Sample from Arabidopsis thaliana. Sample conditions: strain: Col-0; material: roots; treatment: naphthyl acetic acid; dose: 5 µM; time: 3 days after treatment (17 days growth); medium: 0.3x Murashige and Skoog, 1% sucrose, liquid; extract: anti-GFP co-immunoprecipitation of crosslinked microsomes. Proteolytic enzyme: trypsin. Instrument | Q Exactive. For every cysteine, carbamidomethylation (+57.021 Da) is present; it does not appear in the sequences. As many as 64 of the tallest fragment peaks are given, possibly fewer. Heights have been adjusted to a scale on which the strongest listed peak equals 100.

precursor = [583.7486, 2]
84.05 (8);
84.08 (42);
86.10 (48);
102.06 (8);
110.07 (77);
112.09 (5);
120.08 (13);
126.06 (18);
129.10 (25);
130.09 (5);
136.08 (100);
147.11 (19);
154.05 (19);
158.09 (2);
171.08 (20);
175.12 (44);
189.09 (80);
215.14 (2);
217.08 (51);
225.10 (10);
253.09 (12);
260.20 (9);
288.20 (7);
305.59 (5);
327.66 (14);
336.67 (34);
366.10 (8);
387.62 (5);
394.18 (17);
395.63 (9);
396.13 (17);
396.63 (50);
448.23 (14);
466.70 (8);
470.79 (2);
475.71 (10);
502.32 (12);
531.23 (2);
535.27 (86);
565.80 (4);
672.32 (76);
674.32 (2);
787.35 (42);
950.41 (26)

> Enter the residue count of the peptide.
Residue count: 9.

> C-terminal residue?
R = arginine.

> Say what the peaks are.
136.08 imm(Y)
535.27 y4
189.09 a2
110.07 imm(H)
672.32 y5
217.08 b2
86.10 imm(L/I)
175.12 y1
787.35 y6
336.67 y5^2+
950.41 y7
394.18 y6^2+
327.66 y5-18^2+
448.23 y3
253.09 int. DH
475.71 y7^2+
225.10 int. HS
102.06 imm(E)
84.05 imm(E-18)
466.70 y7-18^2+
288.20 y2
112.09 imm(R-17)
531.23 y8-18^2+
158.09 y1-17

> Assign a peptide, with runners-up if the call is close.
SEYDHSCLR
Conf.: near certain

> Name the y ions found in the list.
y1, y2, y3, y4, y5, y6 and y7.

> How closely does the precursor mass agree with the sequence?
The calculated m/z comes out at 583.7484, for an error of +0.4 ppm.

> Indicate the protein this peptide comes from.
(thale cress) hypothetical protein (AT9943_LOCUS17359, A0A7G2F7V6), residues 1093 to 1101; it is shared, with other genes numbering 7.

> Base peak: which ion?
m/z 136.08 represents imm(Y), namely the immonium ion of tyrosine.